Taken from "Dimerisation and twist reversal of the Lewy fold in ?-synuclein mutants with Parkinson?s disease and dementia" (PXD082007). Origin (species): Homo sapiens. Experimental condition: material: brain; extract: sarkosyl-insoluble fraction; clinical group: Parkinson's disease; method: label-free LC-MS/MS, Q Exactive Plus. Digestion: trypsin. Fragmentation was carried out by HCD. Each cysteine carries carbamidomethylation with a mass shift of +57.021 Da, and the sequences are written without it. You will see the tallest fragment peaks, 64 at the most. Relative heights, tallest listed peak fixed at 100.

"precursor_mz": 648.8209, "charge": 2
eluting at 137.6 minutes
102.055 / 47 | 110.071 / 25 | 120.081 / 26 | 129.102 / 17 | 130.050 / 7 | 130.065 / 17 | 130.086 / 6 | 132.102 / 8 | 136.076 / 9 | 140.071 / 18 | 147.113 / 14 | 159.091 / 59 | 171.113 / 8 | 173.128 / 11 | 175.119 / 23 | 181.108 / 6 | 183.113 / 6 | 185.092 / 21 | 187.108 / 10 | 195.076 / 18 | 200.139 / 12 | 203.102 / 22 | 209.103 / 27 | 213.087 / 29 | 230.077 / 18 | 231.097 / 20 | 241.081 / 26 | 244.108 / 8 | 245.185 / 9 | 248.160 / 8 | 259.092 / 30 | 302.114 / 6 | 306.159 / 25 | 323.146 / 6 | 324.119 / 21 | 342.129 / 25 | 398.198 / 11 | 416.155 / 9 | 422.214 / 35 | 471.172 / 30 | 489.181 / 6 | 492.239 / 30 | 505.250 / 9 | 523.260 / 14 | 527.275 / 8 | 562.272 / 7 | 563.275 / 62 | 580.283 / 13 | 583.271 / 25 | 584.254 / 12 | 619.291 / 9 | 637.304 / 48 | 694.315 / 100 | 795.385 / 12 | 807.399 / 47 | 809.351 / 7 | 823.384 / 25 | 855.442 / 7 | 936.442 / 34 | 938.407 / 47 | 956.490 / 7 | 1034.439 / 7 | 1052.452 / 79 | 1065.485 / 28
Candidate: HAGGVTGGWDNLL
P(correct): 99%
Theoretical neutral mass: 1295.6258 Da | Bond coverage: 10 of 12 | Organism: Homo sapiens | Peptide ends: one end was not made by the enzyme | Stretches of unproven order: H1-A2
Ions assigned:
132.102 y1
245.185 y2
209.103 b2
323.146 b4
422.214 b5
523.260 b6
580.283 b7
637.304 b8
823.384 b9
938.407 b10
1052.452 b11
583.271 b12++
956.490 y9-H2O
505.250 b6-H2O
562.272 b7-H2O
619.291 b8-H2O
1034.439 b11-H2O
181.108 a2
795.385 a9
416.155 internal-WDN
110.071 imm H
159.091 imm W